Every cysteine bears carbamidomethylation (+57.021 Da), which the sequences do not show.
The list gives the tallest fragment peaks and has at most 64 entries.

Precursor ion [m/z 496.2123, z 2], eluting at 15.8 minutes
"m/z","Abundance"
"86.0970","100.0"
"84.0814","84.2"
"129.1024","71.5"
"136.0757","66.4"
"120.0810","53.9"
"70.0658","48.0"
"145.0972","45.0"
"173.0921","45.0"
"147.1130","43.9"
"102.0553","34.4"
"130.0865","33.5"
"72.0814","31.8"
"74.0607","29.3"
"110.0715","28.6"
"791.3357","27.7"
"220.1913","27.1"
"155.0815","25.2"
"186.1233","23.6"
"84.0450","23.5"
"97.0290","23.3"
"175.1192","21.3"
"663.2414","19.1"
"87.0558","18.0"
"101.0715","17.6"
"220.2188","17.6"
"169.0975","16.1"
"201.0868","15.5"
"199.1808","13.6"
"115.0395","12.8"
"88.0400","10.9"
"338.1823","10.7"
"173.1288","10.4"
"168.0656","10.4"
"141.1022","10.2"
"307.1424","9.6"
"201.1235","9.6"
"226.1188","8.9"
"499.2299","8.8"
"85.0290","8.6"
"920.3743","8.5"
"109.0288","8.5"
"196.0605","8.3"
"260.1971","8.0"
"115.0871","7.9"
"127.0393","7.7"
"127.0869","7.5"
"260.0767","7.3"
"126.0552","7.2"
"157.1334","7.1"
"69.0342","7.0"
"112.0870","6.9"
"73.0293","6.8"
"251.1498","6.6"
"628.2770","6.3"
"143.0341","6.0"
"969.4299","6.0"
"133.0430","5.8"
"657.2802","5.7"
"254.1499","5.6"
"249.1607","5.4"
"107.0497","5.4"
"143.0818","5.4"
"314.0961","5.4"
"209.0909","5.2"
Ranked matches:
1. AEYEGLCK, carrying a sodium ion in place of a proton (+21.982 Da) at an undetermined site (prob. 0.75)
2. other (prob. 0.25)
Ions assigned: 86.10 L/I immonium, 84.08 K-NH3 immonium, 129.10 y1-H2O, 136.08 Y immonium, 173.09 a2, 147.11 y1, 102.06 E immonium, 130.09 y1-NH3, 791.34 y6, 84.05 E-H2O immonium, 201.09 b2, 307.14 y2, 920.37 y7, 628.28 y5, 133.04 C(cam) immonium

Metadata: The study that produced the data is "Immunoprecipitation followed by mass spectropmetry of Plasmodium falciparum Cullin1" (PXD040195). Species of origin: Plasmodium falciparum 3D7. Conditions of this sample: material: parasite lysate (asexual erythrocytic stages); genotype: GFP-expressing control; treatment: GFP-Trap immunoprecipitation; time: asynchronous culture; medium: RPMI 1640-albumax with human erythrocytes; extract: GFP-Trap eluate, in-gel tryptic digest. The digestion used trypsin. Which instrument and fragmentation? Q Exactive HF and HCD.